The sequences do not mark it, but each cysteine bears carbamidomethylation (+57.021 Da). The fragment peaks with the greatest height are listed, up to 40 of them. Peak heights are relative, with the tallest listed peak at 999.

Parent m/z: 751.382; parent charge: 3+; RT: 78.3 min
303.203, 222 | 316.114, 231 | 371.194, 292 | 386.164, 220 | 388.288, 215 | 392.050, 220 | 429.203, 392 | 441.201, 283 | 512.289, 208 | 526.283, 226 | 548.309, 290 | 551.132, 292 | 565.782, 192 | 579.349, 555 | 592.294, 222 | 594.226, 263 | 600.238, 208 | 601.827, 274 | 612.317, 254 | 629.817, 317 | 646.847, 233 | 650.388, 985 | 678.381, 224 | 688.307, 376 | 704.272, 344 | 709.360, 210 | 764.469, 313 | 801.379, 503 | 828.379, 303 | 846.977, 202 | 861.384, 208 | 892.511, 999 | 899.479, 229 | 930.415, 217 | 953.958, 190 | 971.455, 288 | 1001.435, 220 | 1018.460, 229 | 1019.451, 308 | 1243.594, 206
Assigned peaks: 303.203 = y2 +K[Formyl]K | 579.349 = y4 +YL | 650.388 = y5 +A | 892.511 = y7 +EL | 429.203 = b4 | 688.307 = b6 +MQ | 801.379 = b7 +I | 930.415 = b8 +E | 371.194 = internal QIE
Best candidate: ADLEMQIESLTEELAYLK[Formyl]K 30%; alternatively ADLEMQIESLTEELAYLKK[Formyl] 10%; alternatively something else 60%
Localization is not certain.
Measured neutral mass: 2251.124 Da

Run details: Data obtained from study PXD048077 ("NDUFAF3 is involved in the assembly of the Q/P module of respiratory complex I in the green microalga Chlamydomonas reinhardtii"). The sample was taken from Chlamydomonas reinhardtii. Conditions of this sample: material: purified mitochondria; extract: immunoprecipitation eluate. Digestion enzyme: trypsin. The data come from Q Exactive.